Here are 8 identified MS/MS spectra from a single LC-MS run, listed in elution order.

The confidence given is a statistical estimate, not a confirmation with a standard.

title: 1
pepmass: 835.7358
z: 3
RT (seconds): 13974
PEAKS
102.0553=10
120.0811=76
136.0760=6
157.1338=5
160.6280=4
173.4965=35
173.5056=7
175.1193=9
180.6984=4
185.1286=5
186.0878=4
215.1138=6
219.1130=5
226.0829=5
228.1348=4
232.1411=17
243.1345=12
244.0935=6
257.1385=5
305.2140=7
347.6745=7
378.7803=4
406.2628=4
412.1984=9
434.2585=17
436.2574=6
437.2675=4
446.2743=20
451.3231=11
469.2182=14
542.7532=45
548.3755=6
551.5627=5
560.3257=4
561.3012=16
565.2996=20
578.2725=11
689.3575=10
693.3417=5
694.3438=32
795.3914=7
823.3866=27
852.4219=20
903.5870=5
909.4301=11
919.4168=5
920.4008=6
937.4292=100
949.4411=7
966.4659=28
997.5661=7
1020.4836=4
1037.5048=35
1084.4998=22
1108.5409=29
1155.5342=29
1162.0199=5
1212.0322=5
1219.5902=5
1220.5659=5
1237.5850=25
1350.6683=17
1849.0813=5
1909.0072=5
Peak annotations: 175.1193 y1 +R, 232.1411 y2 +G, 446.2743 y4 +TI, 561.3012 y5 +D, 689.3575 y6 +Q, 852.4219 y7 +Y, 966.4659 y8 +N, 1037.5048 y9 +A, 1108.5409 y10 +A, 1237.5850 y11 +E, 1350.6683 y12 +L, 434.2585 b1 +(tmtpro)-E, 565.2996 b2 +M, 694.3438 b3 +E, 823.3866 b4 +E, 937.4292 b5 +N, 1084.4998 b6 +F, 1155.5342 b7 +A, 215.1138 y2-NH3, 949.4411 y8-NH3, 1020.4836 y9-NH3, 1220.5659 y11-NH3, 919.4168 b5-H2O, 920.4008 b5-NH3, 406.2628 a1, 795.3914 a4, 909.4301 a5, 157.1338 internal-AL-CO, 185.1286 internal-AL, 186.0878 internal-AN, 219.1130 internal-FA, 226.0829 internal-EN-H2O, 243.1345 internal-LE, 244.0935 internal-EN, 102.0553 E immonium, 120.0811 F immonium, 136.0760 Y immonium, 305.2140 tag ion
Potential peptides:
1) (tmtpro)-EMEENFALEAANYQDTIGR (confidence 0.99)
Precursor neutral mass: 2504.186 Da

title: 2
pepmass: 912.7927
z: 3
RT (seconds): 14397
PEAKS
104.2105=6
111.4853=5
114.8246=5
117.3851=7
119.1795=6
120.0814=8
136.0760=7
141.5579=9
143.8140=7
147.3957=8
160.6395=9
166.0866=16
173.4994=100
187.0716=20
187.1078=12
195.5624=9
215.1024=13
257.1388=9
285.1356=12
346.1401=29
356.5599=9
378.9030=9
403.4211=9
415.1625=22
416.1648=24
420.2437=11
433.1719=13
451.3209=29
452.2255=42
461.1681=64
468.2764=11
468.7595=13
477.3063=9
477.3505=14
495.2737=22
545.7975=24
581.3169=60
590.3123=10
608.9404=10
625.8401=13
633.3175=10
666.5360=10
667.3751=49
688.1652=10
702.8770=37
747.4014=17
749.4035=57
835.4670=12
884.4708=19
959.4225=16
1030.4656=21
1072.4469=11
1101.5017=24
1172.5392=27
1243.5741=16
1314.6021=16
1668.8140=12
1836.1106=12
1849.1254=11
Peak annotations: 452.2255 y4, 959.4225 y9, 1030.4656 y10 +A, 1101.5017 y11 +A, 1172.5392 y12 +A, 1243.5741 y13 +A, 1314.6021 y14 +A, 468.2764 b1 +(tmtpro)-Y, 667.3751 b3 +AQ, 835.4670 b5 +PA, 747.4014 b4-NH3, 136.0760 Y immonium
Potential peptides:
1) (tmtpro)-YAQPATATAATAAAAAAAAYSDGYGR (confidence 0.90)
Precursor neutral mass: 2735.356 Da

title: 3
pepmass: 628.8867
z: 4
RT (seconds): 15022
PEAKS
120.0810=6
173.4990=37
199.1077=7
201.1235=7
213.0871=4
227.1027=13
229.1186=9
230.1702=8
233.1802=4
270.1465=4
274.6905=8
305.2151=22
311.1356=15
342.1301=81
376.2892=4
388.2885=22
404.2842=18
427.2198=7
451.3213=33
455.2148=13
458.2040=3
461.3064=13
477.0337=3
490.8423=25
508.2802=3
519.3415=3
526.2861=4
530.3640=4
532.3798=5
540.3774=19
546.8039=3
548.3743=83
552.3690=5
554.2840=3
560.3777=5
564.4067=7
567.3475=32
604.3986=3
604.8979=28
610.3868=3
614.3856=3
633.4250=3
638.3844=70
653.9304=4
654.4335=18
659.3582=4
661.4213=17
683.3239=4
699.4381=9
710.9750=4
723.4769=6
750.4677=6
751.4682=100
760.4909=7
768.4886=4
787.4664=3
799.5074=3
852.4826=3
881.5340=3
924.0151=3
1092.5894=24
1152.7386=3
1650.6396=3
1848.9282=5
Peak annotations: 451.3213 y1 +K(tmtpro), 548.3743 y2 +P, 274.6905 y2++, 490.8423 y3++ +K(tmtpro), 540.3774 y4++ +V, 604.8979 y5++ +E, 654.4335 y6++ +V, 710.9750 y7++ +L, 768.4886 y8++ +D, 881.5340 y10++ +PE, 404.2842 b1 +(tmtpro)-V, 567.3475 b2 +Y, 638.3844 b3 +A, 751.4682 b4 +L, 1092.5894 b7 +PED, 530.3640 y2-H2O, 376.2892 a1, 610.3868 a3, 723.4769 a4, 199.1077 internal-PE-CO, 201.1235 internal-DL-CO, 227.1027 internal-PE, 229.1186 internal-DL, 342.1301 internal-PED, 455.2148 internal-LPED, 532.3798 internal-VK(tmtpro), 554.2840 internal-PEDLV, 661.4213 internal-EVK(tmtpro), 683.3239 internal-PEDLVE, 760.4909 internal-VEVK(tmtpro), 305.2151 tag ion
Potential peptides:
1) (tmtpro)-VYALPEDLVEVK(tmtpro)PK(tmtpro) (confidence 0.99)
Precursor neutral mass: 2511.518 Da

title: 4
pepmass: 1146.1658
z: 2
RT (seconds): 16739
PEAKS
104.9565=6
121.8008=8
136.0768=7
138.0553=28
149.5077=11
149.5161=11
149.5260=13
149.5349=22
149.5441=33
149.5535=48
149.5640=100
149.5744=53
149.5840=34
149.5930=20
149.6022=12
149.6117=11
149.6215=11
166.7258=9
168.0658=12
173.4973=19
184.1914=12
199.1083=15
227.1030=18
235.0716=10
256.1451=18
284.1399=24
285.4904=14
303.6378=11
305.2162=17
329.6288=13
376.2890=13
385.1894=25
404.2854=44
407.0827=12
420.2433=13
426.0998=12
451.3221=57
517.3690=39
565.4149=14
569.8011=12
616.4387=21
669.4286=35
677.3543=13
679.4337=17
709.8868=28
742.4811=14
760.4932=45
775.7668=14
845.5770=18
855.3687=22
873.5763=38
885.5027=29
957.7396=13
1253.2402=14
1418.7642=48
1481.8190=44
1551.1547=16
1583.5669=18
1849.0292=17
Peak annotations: 451.3221 y1 +K(tmtpro), 679.4337 y3 +DL, 1418.7642 y10, 709.8868 y10++, 404.2854 b1 +(tmtpro)-V, 517.3690 b2 +L, 616.4387 b3 +V, 760.4932 b5 +SG, 873.5763 b6 +L, 742.4811 b5-H2O, 376.2890 a1, 845.5770 a6, 305.2162 tag ion
Potential peptides:
1) (tmtpro)-VLVSGLPPSGSWQDLK(tmtpro) (confidence 0.90)
Precursor neutral mass: 2290.317 Da

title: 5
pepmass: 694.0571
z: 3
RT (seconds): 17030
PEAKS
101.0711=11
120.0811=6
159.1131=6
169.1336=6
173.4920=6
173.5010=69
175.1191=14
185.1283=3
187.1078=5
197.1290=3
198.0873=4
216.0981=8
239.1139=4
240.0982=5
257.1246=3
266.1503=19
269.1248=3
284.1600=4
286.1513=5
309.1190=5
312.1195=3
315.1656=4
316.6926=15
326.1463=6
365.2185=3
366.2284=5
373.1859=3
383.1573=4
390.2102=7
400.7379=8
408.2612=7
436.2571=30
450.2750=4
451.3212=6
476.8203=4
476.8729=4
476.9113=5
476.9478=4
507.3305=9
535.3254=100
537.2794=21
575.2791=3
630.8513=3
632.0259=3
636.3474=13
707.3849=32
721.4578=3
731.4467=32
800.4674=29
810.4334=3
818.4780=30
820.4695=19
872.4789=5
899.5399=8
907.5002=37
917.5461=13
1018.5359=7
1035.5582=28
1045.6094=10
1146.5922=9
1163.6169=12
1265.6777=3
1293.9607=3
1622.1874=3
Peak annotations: 175.1191 y1 +R, 390.2102 y3 +SQ, 537.2794 y4 +F, 636.3474 y5 +V, 707.3849 y6 +A, 820.4695 y7 +L, 907.5002 y8 +S, 1035.5582 y9 +Q, 1163.6169 y10 +Q, 436.2571 b1 +(tmtpro)-M, 535.3254 b2 +V, 731.4467 b4 +PV, 818.4780 b5 +S, 917.5461 b6 +V, 1045.6094 b7 +Q, 286.1513 y2-NH3, 373.1859 y3-NH3, 1018.5359 y9-NH3, 1146.5922 y10-NH3, 800.4674 b5-H2O, 899.5399 b6-H2O, 408.2612 a1, 507.3305 a2, 159.1131 internal-VS-CO, 169.1336 internal-VP-CO, 185.1283 internal-LA, 187.1078 internal-VS, 197.1290 internal-VP, 198.0873 internal-QS-H2O, 216.0981 internal-QS, 257.1246 internal-QQ, 266.1503 internal-PVS-H2O, 284.1600 internal-PVS, 315.1656 internal-SVQ, 101.0711 Q immonium, 120.0811 F immonium
Potential peptides:
1) (tmtpro)-MVPVSVQQSLAVFSQR (confidence 0.99)
Precursor neutral mass: 2079.149 Da

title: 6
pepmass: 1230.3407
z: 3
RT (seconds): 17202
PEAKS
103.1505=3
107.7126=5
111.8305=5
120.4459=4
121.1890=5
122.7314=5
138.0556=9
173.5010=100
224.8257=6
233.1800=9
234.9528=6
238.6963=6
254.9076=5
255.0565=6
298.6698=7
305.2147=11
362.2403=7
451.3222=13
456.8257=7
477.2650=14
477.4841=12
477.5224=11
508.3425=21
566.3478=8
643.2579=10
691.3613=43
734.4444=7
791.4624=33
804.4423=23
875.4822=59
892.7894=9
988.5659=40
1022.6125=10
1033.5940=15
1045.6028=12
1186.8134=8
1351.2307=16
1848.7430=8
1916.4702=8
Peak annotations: 451.3222 y1 +K(tmtpro), 508.3425 y2 +G, 734.4444 y4 +PE, 791.4624 y5 +G, 1033.5940 y7 +IE, 1045.6028 y14++, 1351.2307 y20++, 362.2403 b1 +(tmtpro)-G, 477.2650 b2 +D, 691.3613 b4 +VD, 804.4423 b5 +L, 875.4822 b6 +A, 988.5659 b7 +L, 305.2147 tag ion
Potential peptides:
1) (tmtpro)-GDVDLALPNVEGDLK(tmtpro)GPEIDIEGPEGK(tmtpro) (confidence 0.90)
Precursor neutral mass: 3688.000 Da

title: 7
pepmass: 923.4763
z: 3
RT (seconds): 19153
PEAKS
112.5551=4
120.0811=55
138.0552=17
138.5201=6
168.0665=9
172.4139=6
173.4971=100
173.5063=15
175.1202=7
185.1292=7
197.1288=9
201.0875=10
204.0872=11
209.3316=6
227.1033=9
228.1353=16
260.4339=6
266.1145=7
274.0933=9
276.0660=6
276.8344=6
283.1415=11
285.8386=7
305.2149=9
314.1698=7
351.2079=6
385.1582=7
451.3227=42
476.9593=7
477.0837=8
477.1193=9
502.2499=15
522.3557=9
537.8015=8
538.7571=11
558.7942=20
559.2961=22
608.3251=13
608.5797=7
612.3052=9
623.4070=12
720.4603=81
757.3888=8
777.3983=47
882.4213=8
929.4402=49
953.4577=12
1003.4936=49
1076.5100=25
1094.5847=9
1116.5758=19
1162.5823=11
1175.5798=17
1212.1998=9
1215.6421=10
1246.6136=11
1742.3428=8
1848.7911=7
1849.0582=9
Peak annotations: 451.3227 y1 +K(tmtpro), 522.3557 y2 +A, 623.4070 y3 +T, 720.4603 y4 +P, 1094.5847 y7 +C(cam)DV, 757.3888 b4, 929.4402 b6 +GD, 1076.5100 b7 +F, 1175.5798 b8 +V, 1246.6136 b9 +A, 120.0811 F immonium, 305.2149 tag ion
Potential peptides:
1) (tmtpro)-MSSFGDFVALSDIC(cam)DVPTAK(tmtpro) (confidence 0.99)
Precursor neutral mass: 2767.407 Da

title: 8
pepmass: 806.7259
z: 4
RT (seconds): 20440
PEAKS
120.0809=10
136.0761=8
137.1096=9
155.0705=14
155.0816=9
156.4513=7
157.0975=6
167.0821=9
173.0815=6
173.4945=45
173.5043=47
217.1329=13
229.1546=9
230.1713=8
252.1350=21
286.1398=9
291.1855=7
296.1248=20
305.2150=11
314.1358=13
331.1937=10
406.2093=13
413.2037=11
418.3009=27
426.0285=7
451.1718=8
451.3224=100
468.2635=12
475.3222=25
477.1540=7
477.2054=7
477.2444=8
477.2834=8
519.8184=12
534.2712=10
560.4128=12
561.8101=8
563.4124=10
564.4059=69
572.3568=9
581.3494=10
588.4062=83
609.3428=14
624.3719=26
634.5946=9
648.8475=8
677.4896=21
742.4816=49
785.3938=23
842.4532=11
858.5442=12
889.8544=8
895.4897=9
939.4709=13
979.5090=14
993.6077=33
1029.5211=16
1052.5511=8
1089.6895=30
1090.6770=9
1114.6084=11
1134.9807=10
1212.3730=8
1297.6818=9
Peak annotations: 451.3224 y1 +K(tmtpro), 564.4059 y2 +L, 677.4896 y3 +L, 1089.6895 y7, 418.3009 b1 +(tmtpro)-L, 475.3222 b2 +G, 588.4062 b3 +L, 742.4816 b5 +PG, 993.6077 b8 +PPG, 560.4128 a3, 155.0816 internal-PG, 252.1350 internal-PGP, 296.1248 internal-PSE-H2O, 314.1358 internal-PSE, 406.2093 internal-PGPPG, 413.2037 internal-PSEV, 477.2444 internal-PPGPQ, 534.2712 internal-PPGPQG, 609.3428 internal-PPGPFI, 120.0809 F immonium, 305.2150 tag ion
Potential peptides:
1) (tmtpro)-LGLPGPPGPPGPQGPPGPFIPSEVLLK(tmtpro) (confidence 0.90)
Precursor neutral mass: 3222.874 Da

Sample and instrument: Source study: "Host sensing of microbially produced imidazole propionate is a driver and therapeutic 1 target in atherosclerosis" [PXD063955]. The sample was sourced from Mus musculus. The peptides result from digestion with trypsin. Data were collected with HCD fragmentation on Orbitrap Fusion.